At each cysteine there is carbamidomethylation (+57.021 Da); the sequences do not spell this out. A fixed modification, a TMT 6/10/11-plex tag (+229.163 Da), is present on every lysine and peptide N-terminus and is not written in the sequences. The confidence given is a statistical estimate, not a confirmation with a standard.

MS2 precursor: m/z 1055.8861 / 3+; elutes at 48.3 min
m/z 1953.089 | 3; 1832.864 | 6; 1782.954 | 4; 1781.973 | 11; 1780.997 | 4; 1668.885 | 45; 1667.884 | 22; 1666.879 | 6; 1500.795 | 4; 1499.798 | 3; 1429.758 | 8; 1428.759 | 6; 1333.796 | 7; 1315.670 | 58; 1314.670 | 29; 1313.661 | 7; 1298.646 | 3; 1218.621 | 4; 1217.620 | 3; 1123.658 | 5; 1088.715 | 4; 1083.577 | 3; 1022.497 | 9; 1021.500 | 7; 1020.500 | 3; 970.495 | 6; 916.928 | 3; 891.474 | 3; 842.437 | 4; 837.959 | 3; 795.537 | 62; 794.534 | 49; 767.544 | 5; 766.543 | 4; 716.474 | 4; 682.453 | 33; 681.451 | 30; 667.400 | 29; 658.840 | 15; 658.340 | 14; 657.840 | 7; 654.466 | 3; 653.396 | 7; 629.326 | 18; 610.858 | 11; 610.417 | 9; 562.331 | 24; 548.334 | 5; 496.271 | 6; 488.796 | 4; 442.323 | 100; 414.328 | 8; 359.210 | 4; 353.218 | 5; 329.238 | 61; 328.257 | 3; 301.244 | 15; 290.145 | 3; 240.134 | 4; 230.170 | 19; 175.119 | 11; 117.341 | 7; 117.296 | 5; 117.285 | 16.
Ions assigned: 175.119 is y1 +R, 290.145 is y2 +D, 629.326 is y5 +PLE, 842.437 is y7 +NV, 970.495 is y8 +Q, 1083.577 is y9 +I, 1832.864 is y15, 916.928 is y15(2+), 359.210 is b1 +E, 716.474 is b2 +K, 488.796 is b4(2+) +PY, 1123.658 is b5 +F, 562.331 is b5(2+), 610.858 is b6(2+) +P, 1333.796 is b7 +I, 667.400 is b7(2+), 837.959 is b10(2+) +PED, 1314.670 is y11-NH3, 657.840 is y11-NH3(2+), 1429.758 is b20-H2O(2+), 230.170 is tag ion
Interpretation: EKPYFPIPEDCTFIQNVPLEDR
Assignment confidence: almost certain
Modified residues: only the fixed ones
Monoisotopic mass: 3164.6258 Da
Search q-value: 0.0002
Neutral mass: 3164.636 Da

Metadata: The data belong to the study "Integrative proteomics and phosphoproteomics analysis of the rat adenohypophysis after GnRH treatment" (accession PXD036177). The sample was taken from Rattus norvegicus. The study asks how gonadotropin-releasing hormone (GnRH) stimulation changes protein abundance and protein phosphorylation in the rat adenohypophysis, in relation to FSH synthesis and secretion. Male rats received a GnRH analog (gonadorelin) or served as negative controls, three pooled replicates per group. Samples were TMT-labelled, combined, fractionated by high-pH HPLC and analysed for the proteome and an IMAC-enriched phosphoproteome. Sample conditions: material: adenohypophysis; multiplexed conditions: negative control and GnRH (gonadorelin) treated. Digest: trypsin. Instrument: Q Exactive HF; fragmentation: HCD.